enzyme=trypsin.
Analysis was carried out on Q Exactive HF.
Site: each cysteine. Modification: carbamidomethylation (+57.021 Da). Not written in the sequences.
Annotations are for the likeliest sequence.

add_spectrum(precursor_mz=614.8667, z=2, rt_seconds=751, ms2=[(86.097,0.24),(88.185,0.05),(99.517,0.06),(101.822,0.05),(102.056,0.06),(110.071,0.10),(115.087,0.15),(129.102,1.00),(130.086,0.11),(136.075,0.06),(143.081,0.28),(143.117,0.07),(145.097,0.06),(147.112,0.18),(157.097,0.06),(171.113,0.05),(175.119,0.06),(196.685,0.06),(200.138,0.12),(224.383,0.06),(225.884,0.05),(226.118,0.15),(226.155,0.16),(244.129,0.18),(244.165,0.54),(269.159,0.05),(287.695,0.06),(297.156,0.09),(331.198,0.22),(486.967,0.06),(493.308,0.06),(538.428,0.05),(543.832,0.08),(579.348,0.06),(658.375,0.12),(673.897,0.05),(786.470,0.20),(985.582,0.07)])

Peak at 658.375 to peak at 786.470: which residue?
The observed gap, 128.095, agrees with the residue mass of lysine (K), 128.095.

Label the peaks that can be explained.
147.112: y1 +K
244.165: y2 +P
331.198: y3 +S
658.375: y6 +DLV
786.470: y7 +K
493.308: y9^2+ +AK
543.832: y10^2+ +T
579.348: y11^2+ +A
143.081: b2 +AA
244.129: b3 +T
129.102: y1-H2O
130.086: y1-NH3
226.155: y2-H2O
226.118: b3-H2O
297.156: b4-H2O
115.087: a2
200.138: internal AK
86.097: imm L/I

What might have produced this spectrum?
AATAKKDLVSPK
Reliability: almost certain

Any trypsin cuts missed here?
Missed cleavages: 2; C-terminal to K5 and K6.

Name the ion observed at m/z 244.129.
Ion: b3. m/z: 244.129. Corresponds to the first 3 residues (AAT), charge 1+.

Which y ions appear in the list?
y1, y2, y3, y6, y7, y9, y10 and y11.

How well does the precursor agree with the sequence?
Referenced to the computed m/z of 614.8666, the error is +0.1 ppm.